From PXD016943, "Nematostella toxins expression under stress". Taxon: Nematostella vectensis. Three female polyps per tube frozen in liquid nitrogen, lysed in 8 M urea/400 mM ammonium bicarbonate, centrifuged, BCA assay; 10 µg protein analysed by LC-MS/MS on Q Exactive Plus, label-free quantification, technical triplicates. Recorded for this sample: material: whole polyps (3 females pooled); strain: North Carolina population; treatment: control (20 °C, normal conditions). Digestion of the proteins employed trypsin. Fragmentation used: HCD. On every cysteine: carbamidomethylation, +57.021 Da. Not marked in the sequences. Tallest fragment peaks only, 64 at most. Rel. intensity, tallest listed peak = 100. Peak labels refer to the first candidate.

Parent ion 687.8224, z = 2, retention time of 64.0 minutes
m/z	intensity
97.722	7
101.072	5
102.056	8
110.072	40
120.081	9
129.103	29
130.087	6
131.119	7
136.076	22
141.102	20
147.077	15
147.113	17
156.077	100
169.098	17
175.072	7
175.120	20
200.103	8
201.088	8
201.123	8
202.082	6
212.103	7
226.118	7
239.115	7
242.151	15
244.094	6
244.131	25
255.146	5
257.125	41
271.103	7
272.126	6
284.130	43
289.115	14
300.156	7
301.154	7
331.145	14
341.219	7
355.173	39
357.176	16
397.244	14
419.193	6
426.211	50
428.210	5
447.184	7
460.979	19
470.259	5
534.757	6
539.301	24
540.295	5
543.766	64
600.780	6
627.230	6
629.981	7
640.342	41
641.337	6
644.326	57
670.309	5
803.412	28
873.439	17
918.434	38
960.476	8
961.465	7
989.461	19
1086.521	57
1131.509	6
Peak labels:
156.077  y_1
543.766  y_11²⁺
1086.521  y_11
426.211  y_5
640.342  y_7
110.072  H immonium
355.173  y_4
918.434  y_9
803.412  y_8
539.301  y_6
136.076  Y immonium
141.102  PA-CO internal
989.461  y_10
169.098  PA internal
147.077  a_2
289.115  b_3
200.103  AAG internal
212.103  NP internal
271.103  b_3-H2O
175.072  b_2
534.757  y_11-H2O²⁺
1131.509  b_12-NH3
202.082  SN internal
Peptide call: SSNPADYTLAAGAH
Chance of being right: 0.99
Runners-up: n/a
Modified residues: none
Calculated monoisotopic mass: 1373.6212 Da
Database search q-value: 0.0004
Organism: Nematostella vectensis
Cleavage: one end was not made by the enzyme